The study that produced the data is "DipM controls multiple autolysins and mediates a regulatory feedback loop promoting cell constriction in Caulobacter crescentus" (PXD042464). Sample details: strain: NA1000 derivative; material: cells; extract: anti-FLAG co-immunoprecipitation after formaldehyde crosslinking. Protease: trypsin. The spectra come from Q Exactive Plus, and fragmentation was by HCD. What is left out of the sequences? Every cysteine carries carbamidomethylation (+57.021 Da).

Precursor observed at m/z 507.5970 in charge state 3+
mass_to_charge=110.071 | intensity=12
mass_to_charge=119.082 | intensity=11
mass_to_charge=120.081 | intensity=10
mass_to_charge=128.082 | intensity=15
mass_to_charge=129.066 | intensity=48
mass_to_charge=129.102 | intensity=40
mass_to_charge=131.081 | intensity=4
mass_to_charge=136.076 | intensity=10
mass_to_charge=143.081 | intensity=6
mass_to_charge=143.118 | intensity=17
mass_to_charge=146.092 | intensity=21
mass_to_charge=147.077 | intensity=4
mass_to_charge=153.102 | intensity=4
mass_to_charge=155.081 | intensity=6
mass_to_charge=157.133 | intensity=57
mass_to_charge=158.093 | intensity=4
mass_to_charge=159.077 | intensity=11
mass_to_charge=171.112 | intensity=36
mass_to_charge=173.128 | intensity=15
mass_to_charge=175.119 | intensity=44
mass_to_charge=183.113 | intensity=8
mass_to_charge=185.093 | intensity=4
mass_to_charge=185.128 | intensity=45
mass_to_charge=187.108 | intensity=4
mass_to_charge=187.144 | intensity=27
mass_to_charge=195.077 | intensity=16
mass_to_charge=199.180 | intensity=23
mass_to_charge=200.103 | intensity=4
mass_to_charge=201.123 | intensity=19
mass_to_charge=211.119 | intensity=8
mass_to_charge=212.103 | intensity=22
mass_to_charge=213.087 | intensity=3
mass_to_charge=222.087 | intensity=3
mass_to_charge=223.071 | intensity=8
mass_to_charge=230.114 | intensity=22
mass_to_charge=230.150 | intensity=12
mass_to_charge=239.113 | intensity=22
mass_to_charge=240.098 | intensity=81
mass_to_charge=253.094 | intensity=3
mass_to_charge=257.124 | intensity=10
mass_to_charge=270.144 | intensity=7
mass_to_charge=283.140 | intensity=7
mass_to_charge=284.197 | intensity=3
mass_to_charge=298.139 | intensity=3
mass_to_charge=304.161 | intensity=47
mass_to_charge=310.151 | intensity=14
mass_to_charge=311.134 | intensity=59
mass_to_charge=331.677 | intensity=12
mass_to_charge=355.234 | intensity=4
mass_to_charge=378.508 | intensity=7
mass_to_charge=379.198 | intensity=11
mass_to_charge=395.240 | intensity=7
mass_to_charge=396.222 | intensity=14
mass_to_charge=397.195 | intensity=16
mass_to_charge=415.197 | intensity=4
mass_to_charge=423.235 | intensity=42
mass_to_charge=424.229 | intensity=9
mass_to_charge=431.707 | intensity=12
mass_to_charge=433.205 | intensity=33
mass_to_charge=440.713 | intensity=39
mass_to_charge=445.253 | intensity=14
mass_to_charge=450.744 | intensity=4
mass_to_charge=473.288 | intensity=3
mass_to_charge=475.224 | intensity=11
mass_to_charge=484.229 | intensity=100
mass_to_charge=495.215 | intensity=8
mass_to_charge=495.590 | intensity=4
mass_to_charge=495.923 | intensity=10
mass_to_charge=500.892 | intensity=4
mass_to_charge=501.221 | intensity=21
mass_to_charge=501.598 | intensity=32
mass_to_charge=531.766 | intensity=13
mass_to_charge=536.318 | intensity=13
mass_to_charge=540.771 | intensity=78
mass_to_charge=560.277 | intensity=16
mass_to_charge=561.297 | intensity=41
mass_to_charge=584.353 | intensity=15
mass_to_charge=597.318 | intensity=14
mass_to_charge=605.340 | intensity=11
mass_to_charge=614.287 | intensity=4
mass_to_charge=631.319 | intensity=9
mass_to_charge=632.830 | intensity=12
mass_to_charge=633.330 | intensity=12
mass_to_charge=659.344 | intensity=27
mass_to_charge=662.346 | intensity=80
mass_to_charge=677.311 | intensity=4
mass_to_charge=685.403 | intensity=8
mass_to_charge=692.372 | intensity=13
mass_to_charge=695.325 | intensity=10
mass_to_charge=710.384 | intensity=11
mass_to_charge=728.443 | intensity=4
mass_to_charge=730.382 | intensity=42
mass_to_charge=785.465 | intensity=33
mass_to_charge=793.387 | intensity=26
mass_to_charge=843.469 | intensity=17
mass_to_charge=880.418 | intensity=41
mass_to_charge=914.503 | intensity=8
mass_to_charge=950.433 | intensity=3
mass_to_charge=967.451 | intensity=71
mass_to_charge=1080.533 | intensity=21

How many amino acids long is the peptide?
13 residues.

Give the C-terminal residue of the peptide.
R = arginine.

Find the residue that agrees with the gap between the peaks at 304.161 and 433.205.
They sit 129.044 apart, and that matches glutamate (E) (residue mass 129.043).

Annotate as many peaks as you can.
175.119 -> y1 +R | 304.161 -> y2 +E | 433.205 -> y3 +E | 561.297 -> y4 +K | 662.346 -> y5 +T | 331.677 -> y5(2+) | 793.387 -> y6 +M | 397.195 -> y6(2+) | 880.418 -> y7 +S | 440.713 -> y7(2+) | 967.451 -> y8 +S | 484.229 -> y8(2+) | 1080.533 -> y9 +I | 540.771 -> y9(2+) | 597.318 -> y10(2+) +I | 632.830 -> y11(2+) +A | 257.124 -> b2 +QQ | 158.093 -> y1-17 | 415.197 -> y3-18 | 431.707 -> y7-18(2+) | 475.224 -> y8-18(2+) | 531.766 -> y9-18(2+) | 239.113 -> b2-18 | 240.098 -> b2-17 | 310.151 -> b3-18 | 311.134 -> b3-17 | 423.235 -> b4-18 | 536.318 -> b5-18 | 710.384 -> b7-18 | 157.133 -> internal-AI-28 | 173.128 -> internal-IS-28 | 183.113 -> internal-IS-18 | 185.128 -> internal-AI | 200.103 -> internal-QA | 201.123 -> internal-IS | 230.150 -> internal-TK | 633.330 -> y11(2+) 13C

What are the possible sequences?
QQAIISSMTKEER
Confidence in the match: 0.99